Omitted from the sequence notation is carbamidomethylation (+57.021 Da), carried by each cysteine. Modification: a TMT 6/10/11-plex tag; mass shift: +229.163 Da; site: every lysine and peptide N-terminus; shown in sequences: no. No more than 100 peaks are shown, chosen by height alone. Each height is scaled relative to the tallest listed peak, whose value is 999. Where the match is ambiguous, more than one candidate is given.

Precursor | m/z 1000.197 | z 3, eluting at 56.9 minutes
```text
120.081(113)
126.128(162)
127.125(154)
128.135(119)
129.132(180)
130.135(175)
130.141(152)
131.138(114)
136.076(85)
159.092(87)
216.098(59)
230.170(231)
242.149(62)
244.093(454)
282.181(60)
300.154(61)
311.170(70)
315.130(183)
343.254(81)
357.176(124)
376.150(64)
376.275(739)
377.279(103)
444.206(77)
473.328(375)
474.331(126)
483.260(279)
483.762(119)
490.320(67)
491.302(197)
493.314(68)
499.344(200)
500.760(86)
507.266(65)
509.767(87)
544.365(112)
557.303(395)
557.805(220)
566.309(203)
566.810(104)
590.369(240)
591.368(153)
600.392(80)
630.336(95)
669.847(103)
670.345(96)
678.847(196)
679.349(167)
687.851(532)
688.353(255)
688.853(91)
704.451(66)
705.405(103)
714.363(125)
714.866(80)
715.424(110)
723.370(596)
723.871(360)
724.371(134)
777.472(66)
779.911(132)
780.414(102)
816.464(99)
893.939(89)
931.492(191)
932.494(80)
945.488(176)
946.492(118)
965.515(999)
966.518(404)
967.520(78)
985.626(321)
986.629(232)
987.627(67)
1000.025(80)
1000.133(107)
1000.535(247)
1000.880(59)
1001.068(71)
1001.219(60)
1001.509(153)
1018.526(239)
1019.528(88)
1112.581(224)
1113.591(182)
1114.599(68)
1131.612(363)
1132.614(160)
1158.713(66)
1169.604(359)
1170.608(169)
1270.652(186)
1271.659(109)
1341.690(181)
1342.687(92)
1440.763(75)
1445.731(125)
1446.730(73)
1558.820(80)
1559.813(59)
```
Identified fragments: y1 at 376.275 | y2 at 491.302 | y3 at 590.369 | y4 at 705.405 | y6 at 965.515 | y6++ at 483.260 | y7 at 1112.581 | y8 at 1169.604 | y9 at 1270.652 | y10 at 1341.690 | y11 at 1440.763 | b1 at 343.254 | b3 at 499.344 | b4 at 600.392 | b5 at 715.424 | b6 at 816.464 | b7 at 931.492 | b8 at 1018.526 | b9 at 1131.612 | b12 at 1445.731 | b13 at 1558.820 | internal-QD-CO at 216.098 | internal-LQ at 242.149 | internal-QD at 244.093 | internal-DAL at 300.154 | internal-QDA at 315.130 | internal-LQD at 357.176 | internal-PYD at 376.150 | internal-DSLQ at 444.206 | Imm-F at 120.081 | Imm-Y at 136.076 | whole tag at 230.170 | reporter at 126.128 | reporter at 127.125 | reporter at 128.135 | reporter at 129.132 | reporter at 130.135 | reporter at 130.141 | reporter at 131.138 | y1 13C at 377.279 | y6++ 13C at 483.762 | y3 13C at 591.368 | b7 13C at 932.494 | y6 13C at 966.518 | y6 13C2 at 967.520 | b8 13C at 1019.528 | y7 13C at 1113.591 | y7 13C2 at 1114.599 | b9 13C at 1132.614 | y8 13C at 1170.608 | y9 13C at 1271.659 | y10 13C at 1342.687 | b12 13C at 1446.730 | b13 13C at 1559.813
Best candidate: IGVTDTDSLQDALVATGFPYDVDK
Assignment confidence: firm
Formula: C128[13C]8H214N28[15N]2O45
Calculated mass: 2997.5588 Da
Intensity explained: 57%
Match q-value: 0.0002
Order taken from the database: G2-V3, Q10-A12, P19-Y20

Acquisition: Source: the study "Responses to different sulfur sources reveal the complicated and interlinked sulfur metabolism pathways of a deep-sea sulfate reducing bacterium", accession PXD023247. Sampled organism(s): Oceanidesulfovibrio marinus. Conditions of this sample: run type: fraction series; strain: CS1; material: cells. Digestion: trypsin. Recorded with HCD fragmentation (instrument: Q Exactive Plus).